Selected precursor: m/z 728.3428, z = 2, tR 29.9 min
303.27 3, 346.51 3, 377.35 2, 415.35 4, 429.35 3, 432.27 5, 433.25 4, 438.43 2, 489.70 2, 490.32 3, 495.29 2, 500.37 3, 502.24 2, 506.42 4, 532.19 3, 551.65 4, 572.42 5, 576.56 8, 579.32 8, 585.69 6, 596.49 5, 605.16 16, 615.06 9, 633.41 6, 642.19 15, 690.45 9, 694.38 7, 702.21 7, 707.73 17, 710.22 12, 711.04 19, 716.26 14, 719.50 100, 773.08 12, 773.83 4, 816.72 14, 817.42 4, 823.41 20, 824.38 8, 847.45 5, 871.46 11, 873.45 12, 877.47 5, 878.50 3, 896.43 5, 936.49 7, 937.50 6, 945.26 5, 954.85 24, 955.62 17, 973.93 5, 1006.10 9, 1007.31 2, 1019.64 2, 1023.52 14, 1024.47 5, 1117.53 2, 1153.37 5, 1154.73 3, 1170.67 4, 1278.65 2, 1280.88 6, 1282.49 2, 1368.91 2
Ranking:
1. ATIM(+15.99)SLEDFEQR	99%
Mods: oxidation on M4
Elemental formula: C61H98N16O23S
Monoisotopic mass: 1454.6711 Da
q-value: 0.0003
Order not fixed by the main ion series: A1-I3, Q11-R12
Peak identities: 303.27 is y2 +QR, 432.27 is y3 +E, 579.32 is y4 +F, 694.38 is y5 +D, 823.41 is y6 +E, 936.49 is y7 +L, 1023.52 is y8 +S, 1170.67 is y9 +M(+15.99), 433.25 is b4, 633.41 is b6 +SL, 877.47 is b8 +ED, 1024.47 is b9 +F, 502.24 is b5-18, 719.50 is p-18^2, 824.38 is y6 13C, 878.50 is b8 13C

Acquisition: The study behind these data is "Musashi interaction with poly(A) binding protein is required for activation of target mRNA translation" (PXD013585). organism=Xenopus laevis. Sample conditions: material: oocytes; extract: glutathione pull-down, in-gel tryptic digest. The protease here was trypsin. These spectra were measured on LTQ Orbitrap Velos. Expect fragment mass errors of up to 0.5 m/z.